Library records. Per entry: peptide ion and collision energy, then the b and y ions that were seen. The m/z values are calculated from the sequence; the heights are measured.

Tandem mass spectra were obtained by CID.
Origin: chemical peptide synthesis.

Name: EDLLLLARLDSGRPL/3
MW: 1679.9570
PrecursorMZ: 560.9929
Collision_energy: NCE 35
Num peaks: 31
193.132 1 y3++
229.155 6 y2+
245.077 3 b2+
265.158 1 y5++
358.161 4 b3+
379.214 2 y7++
385.256 3 y3+
442.277 9 y4+
457.264 17 y8++
471.245 28 b4+
492.783 53 y9++
519.321 8 b9++
529.309 25 y5+
549.325 100 y10++
576.835 13 b10++
584.329 5 b5+
605.867 63 y11++
620.351 3 b11++
644.336 8 y6+
662.409 17 y12++
697.413 4 b6+
718.951 16 y13++
757.420 5 y7+
768.450 6 b7+
775.438 25 b14++
776.464 24 y14++
913.521 1 y8+
924.551 1 b8+
984.559 1 y9+
1037.635 1 b9+
1152.662 1 b10+

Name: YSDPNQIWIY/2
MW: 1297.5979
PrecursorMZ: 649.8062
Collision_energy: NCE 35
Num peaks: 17
182.081 1 y1+
251.103 2 b2+
295.165 27 y2+
366.130 3 b3+
463.182 5 b4+
481.245 52 y3+
577.225 4 b5+
594.329 32 y4+
705.284 44 b6+
722.387 3 y5+
818.368 100 b7+
836.430 5 y6+
933.483 7 y7+
1004.447 64 b8+
1048.510 1 y8+
1117.531 44 b9+
1135.542 1 y9+

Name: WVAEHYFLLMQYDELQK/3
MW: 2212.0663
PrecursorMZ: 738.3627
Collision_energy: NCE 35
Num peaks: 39
259.153 2 y4++
275.171 6 y2+
286.155 10 b2+
312.150 6 b5++
357.192 6 b3+
388.255 9 y3+
398.198 3 y6++
462.227 13 y7++
467.216 9 b7++
486.235 4 b4+
517.298 8 y4+
523.758 10 b8++
527.747 28 y8++
580.300 82 b9++
584.289 17 y9++
623.294 36 b5+
632.325 55 y5+
640.831 10 y10++
645.821 100 b10++
709.850 93 b11++
714.366 20 y11++
786.357 4 b6+
791.382 32 b12++
795.388 68 y6+
848.895 18 b13++
913.416 17 b14++
923.447 60 y7+
933.425 12 b7+
964.467 39 y15++
969.958 35 b15++
1033.988 43 b16++
1046.509 19 b8+
1054.487 28 y8+
1159.594 34 b9+
1167.571 4 y9+
1280.656 2 y10+
1290.634 13 b10+
1418.693 1 b11+
1427.724 1 y11+

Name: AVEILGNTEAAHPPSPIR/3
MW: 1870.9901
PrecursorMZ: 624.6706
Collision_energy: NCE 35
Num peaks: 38
175.119 1 y1+
285.174 1 y5++
288.203 1 y2+
300.155 5 b3+
333.700 1 y6++
385.256 3 y3+
402.230 4 y7++
413.239 11 b4+
472.288 2 y4+
473.267 5 y9++
526.324 24 b5+
537.788 4 y10++
569.341 7 y5+
583.345 5 b6+
588.312 7 y11++
603.809 13 b12++
645.333 11 y12++
652.336 2 b13++
666.393 6 y6+
673.844 100 y13++
697.388 1 b7+
730.386 41 y14++
744.378 3 b15++
786.928 24 y15++
792.904 1 b16++
798.436 4 b8+
803.452 2 y7+
849.446 2 b17++
851.450 37 y16++
874.489 1 y8+
927.478 1 b9+
945.526 1 y9+
998.515 1 b10+
1069.552 1 b11+
1074.569 1 y10+
1175.617 1 y11+
1206.611 1 b12+
1303.664 1 b13+

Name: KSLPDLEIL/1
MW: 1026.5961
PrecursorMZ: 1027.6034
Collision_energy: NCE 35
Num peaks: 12
329.218 1 b3+
374.229 1 y3+
426.271 1 b4+
487.313 1 y4+
541.298 21 b5+
602.340 1 y5+
654.382 13 b6+
699.392 41 y6+
783.425 45 b7+
812.476 14 y7+
896.509 100 b8+
899.508 3 y8+

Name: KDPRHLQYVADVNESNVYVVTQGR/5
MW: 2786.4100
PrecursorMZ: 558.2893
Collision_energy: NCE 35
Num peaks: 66
166.433 1 b4+++
171.095 1 b3++
175.119 6 y1+
180.603 1 y3++
212.119 2 b5+++
231.127 5 y4++
232.140 7 y2+
244.129 5 b2+
249.145 1 b4++
280.661 12 y5++
292.500 2 b7+++
330.195 11 y6++
341.182 2 b3+
346.854 2 b8+++
360.199 20 y3+
374.217 3 b6++
379.877 3 b9+++
403.556 11 b10+++
411.727 8 y7++
438.246 5 b7++
441.898 15 b11+++
461.247 62 y4+
461.261 62 y8++
474.921 27 b12+++
497.283 9 b4+
512.935 47 b13+++
518.283 11 y9++
519.778 18 b8++
555.950 1 b14+++
560.315 1 y5+
561.799 4 y10++
569.312 11 b9++
584.960 13 b15+++
604.830 5 b10++
622.975 21 b16+++
626.320 19 y11++
634.342 5 b5+
655.997 94 b17+++
659.383 32 y6+
662.344 82 b11++
683.341 30 y12++
711.878 71 b12++
743.375 100 b19+++
747.426 4 b6+
764.385 6 y20+++
768.900 15 b13++
776.397 19 b20+++
790.389 5 y14++
810.080 2 b21+++
816.419 1 y21+++
822.447 10 y7+
825.908 1 y15++
833.421 5 b14++
848.770 2 y22+++
871.773 2 b23+++
875.442 1 y16++
875.485 1 b7+
876.937 1 b15++
921.515 1 y8+
933.958 6 b16++
956.974 1 y17++
983.492 11 b17++
1035.558 1 y9+
1114.558 1 b19++
1122.590 1 y10+
1272.651 1 y22++

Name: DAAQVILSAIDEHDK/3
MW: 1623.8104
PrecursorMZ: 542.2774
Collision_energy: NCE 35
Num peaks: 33
187.071 7 b2+
200.103 1 y3++
258.108 4 b3+
262.140 1 y2+
264.624 1 y4++
322.138 1 y5++
378.680 1 y6++
386.167 2 b4+
399.199 1 y3+
414.198 1 y7++
457.714 4 y8++
485.235 4 b5+
514.256 8 y9++
528.241 1 y4+
570.798 10 y10++
598.320 1 b6+
620.333 34 y11++
643.268 1 y5+
684.362 37 y12++
711.404 3 b7+
719.880 100 y13++
739.860 1 b14++
755.399 1 y14++
756.352 1 y6+
798.436 1 b8+
827.389 1 y7+
869.473 2 b9+
914.421 1 y8+
982.557 1 b10+
1027.505 1 y9+
1097.584 1 b11+
1140.589 1 y10+
1239.658 1 y11+

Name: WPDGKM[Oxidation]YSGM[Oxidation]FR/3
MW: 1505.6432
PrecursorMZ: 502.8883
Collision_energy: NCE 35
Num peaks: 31
175.119 2 y1+
235.115 1 y3++
263.626 2 y4++
284.139 4 b2+
307.142 4 y5++
322.187 5 y2+
366.163 1 b6++
388.673 5 y6++
399.166 1 b3+
447.694 4 b7++
456.188 1 b4+
462.191 7 y7++
469.223 8 y3+
491.210 100 b8++
519.721 1 b9++
526.239 37 y8++
526.244 37 y4+
554.749 60 y9++
584.283 4 b5+
593.239 1 b10++
612.263 39 y10++
613.276 25 y5+
660.789 94 y11++
666.773 1 b11++
731.318 1 b6+
776.340 9 y6+
894.381 1 b7+
923.375 4 y7+
981.413 1 b8+
1038.435 1 b9+
1108.491 1 y9+

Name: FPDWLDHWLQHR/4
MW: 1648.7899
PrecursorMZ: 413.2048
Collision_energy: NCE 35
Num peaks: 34
147.417 1 y3+++
156.593 1 y2++
175.119 1 y1+
185.112 1 y4+++
245.128 1 b2+
247.138 1 y5+++
277.164 1 y4++
292.824 4 y6+++
312.178 3 y2+
331.167 1 y7+++
360.155 1 b3+
370.204 3 y5++
430.888 2 y9+++
438.733 6 y6++
440.236 3 y3+
456.206 1 b7++
469.230 11 y10+++
492.567 1 b11+++
496.246 20 y7++
501.581 100 y11+++
546.235 1 b4+
549.246 1 b8++
552.789 9 y8++
605.788 1 b9++
645.828 6 y9++
659.319 1 b5+
669.817 1 b10++
703.342 3 y10++
738.346 1 b11++
739.400 1 y5+
774.346 1 b6+
876.459 1 y6+
911.405 1 b7+
1097.484 1 b8+